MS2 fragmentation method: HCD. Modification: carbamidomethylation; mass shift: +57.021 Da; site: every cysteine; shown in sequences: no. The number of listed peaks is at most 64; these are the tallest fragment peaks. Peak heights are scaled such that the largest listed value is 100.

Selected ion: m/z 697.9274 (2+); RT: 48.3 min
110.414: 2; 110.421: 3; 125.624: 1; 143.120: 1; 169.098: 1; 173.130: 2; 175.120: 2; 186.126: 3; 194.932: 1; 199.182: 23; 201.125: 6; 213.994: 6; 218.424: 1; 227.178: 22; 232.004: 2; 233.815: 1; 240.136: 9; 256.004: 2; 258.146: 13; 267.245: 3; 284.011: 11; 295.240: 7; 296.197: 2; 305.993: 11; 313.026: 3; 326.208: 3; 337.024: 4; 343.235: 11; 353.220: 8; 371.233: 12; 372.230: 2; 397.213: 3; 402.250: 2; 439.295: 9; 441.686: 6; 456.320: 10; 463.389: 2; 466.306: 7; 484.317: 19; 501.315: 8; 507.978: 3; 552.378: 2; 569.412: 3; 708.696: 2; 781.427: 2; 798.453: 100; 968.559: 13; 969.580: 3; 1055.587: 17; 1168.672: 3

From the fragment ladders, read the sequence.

The uncharged mass of the precursor at m/z 697.9274 (2+) is 1393.840 Da.

y ladder (C-terminus first), start = water + proton (19.018):
y1 175.120: +156.102 = R
y3 402.250: +227.130 = possibly A + R, or L/I + N, or Q + V
y4 501.315: +99.065 = V
y ion 798.453: +297.138 = residues not identified by this step
y ion 968.559: +170.106 = possibly A + V, or G + L/I
y ion 1055.587: +87.028 = S
y ion 1168.672: +113.085 = L/I
Subtracting the last y ion from MH+: 226.18 = a gap consistent with L/I + L/I

Starting from a proton (1.007), the b series reads from the N-terminus:
b2 227.178: +226.171 = a gap consistent with L/I + L/I
b ion 484.317: +257.139 = possibly E + K, or R + T

Across the two ladders, b 484.317 to the complement of y 968.559: 57.02 = G
Across the two ladders, b 484.317 to the complement of y 798.453: 113.08 = L/I

Together the steps give <gap 226.171>LSGL<gap 297.138>V<gap 227.130>R, with each open stretch written as its mass. L is written for L/I.

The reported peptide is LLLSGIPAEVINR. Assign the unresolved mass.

Gap 226.171 -> LL (226.168)
Gap 297.138 -> PAE (297.132)
Gap 227.130 -> IN (227.127)
The whole peptide comes to 1393.829 Da, against 1393.840 measured.

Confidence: confident
Peak assignments: int PA = 169.098, int LS-CO = 173.130, y1 = 175.120, a2 = 199.182, int LS = 201.125, b2 = 227.178, int LSG-H2O = 240.136, int LSG = 258.146, int LLSG = 371.233, int PAEV = 397.213, y3 = 402.250, a5 = 456.320, b5-H2O = 466.306, b5 = 484.317, y4 = 501.315, y7-NH3 = 781.427, y7 = 798.453, y9 = 968.559, y10 = 1055.587, y11 = 1168.672